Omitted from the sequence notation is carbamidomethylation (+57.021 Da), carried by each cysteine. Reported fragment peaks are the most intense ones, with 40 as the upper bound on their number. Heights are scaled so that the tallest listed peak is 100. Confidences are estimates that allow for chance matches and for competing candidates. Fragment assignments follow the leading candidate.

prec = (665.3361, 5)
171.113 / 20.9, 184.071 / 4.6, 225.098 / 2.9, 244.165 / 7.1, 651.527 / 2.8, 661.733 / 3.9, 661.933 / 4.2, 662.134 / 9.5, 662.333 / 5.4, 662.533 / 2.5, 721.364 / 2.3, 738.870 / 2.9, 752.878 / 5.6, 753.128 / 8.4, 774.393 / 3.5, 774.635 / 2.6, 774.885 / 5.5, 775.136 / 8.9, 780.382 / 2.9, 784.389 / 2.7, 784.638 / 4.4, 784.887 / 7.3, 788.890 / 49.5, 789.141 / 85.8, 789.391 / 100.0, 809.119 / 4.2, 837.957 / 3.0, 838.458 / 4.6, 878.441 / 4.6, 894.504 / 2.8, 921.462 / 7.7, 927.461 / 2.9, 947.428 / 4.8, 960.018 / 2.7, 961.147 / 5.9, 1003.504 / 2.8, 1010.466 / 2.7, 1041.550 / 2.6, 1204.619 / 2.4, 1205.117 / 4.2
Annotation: b2 (171.113) | prec-NH3^5 M+1 (662.134) | y7 (921.462) | y2 (244.165) | prec-NH3^5 M+2 (662.333) | y14++ M+1 (838.458) | prec-NH3^5 (661.933) | y19++ M+1 (1205.117) | prec-H2O^5 (661.733) | y6 (774.393) | y14++ (837.957) | y25+++ (1003.504) | y15++ (894.504) | y16++ (960.018) | y17++ (1041.550) | prec-NH3^5 M+3 (662.533) | y19++ (1204.619)
Candidate sequences:
  AVGSGATFSHYYYMILSRGQIVFMNREPK (prob. 90%)
Modified residues: none; Calculated monoisotopic mass: 3321.6427 Da; Mass error: +0.4 ppm; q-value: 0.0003

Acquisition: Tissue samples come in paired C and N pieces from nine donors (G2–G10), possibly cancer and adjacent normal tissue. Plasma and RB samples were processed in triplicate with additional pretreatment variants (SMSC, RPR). The sample: material: plasma. Protease: trypsin. Fragmentation was done with HCD.